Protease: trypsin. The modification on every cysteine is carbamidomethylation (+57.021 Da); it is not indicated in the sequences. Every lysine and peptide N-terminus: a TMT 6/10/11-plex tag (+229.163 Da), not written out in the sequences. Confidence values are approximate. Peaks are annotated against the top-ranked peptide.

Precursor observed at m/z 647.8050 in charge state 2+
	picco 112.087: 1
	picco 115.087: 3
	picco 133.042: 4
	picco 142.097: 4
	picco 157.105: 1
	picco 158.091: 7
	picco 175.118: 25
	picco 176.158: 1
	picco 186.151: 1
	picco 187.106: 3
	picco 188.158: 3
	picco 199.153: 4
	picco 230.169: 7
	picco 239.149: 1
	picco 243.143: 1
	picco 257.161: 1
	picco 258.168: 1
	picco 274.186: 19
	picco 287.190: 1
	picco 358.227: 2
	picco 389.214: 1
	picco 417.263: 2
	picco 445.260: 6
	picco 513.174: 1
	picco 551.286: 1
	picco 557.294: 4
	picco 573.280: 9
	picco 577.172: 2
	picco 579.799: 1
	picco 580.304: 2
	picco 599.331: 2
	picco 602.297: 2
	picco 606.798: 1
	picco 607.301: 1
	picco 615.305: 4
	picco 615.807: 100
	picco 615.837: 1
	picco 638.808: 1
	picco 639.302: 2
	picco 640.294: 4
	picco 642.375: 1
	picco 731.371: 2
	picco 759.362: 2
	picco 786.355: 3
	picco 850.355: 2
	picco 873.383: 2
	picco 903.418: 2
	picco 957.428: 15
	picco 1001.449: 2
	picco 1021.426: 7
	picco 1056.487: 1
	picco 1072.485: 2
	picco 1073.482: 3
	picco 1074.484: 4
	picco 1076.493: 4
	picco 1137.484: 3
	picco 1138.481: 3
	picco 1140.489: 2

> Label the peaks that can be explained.
| m/z | ion |
|---|---|
| 175.118 | y1 +R |
| 274.186 | y2 +V |
| 389.214 | y3 +D |
| 850.355 | y7 |
| 287.190 | b1 +G |
| 358.227 | b2 +A |
| 445.260 | b3 +S |
| 599.331 | b5 +PG |
| 759.362 | b6 +C |
| 1021.426 | b8 +M[Oxidation]D |
| 158.091 | y1-NH3 |
| 257.161 | y2-NH3 |
| 786.355 | y7-CH4SO |
| 873.383 | y8-CH4SO |
| 957.428 | b8-CH4SO |
| 1056.487 | b9-CH4SO |
| 417.263 | a3 |
| 731.371 | a6 |
| 615.807 | precursor-CH4SO++ |
| 577.172 | internal-PGCM[Oxidation]D |
| 112.087 | Imm-R-NH3 |
| 133.042 | Imm-C(cam) |
| 230.169 | intact tag |

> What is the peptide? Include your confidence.
GASPGCM[Oxidation]DVR [secure]

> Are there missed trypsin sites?
Zero.

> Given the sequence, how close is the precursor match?
The error is -4.2 ppm, given a calculated m/z of 647.8077.

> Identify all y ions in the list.
y1, y2, y3 and y7.